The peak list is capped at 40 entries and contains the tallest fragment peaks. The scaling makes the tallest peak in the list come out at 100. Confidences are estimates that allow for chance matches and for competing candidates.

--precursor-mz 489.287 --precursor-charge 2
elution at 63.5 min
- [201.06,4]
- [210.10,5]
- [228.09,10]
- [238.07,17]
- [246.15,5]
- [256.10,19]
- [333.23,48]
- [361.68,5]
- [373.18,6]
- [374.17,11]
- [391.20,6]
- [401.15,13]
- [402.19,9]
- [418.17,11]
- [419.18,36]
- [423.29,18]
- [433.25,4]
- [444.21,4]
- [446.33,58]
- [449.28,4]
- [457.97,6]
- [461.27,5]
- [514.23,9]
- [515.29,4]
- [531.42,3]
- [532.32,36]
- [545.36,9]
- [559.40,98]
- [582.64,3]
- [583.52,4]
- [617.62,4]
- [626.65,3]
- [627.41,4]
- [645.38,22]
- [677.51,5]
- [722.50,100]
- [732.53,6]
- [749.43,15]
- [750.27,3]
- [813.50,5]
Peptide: (+27.99)-NLYIISVK
Posterior probability: 0.80
Close rivals: none
Observed mass: 976.559 Da
Peak identities:
228.09 → a2
238.07 → b2-H2O
246.15 → y2
256.10 → b2
333.23 → y3
391.20 → a3
401.15 → b3-H2O
418.17 → y7^2
419.18 → b3
446.33 → y4
514.23 → b4-H2O
532.32 → b4
559.40 → y5
627.41 → b5-H2O
645.38 → b5
722.50 → y6
732.53 → b6
813.50 → b7-H2O

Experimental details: Species in the dataset: Mus musculus and Rattus norvegicus. The sample: material: brain membrane fraction; treatment: affinity purification with anti-GBRG2; method: Orbitrap Elite, CID top10. The peptides come from proteins digested with trypsin. Fragmentation technique: CID. Expect fragment mass errors of up to 0.5 m/z.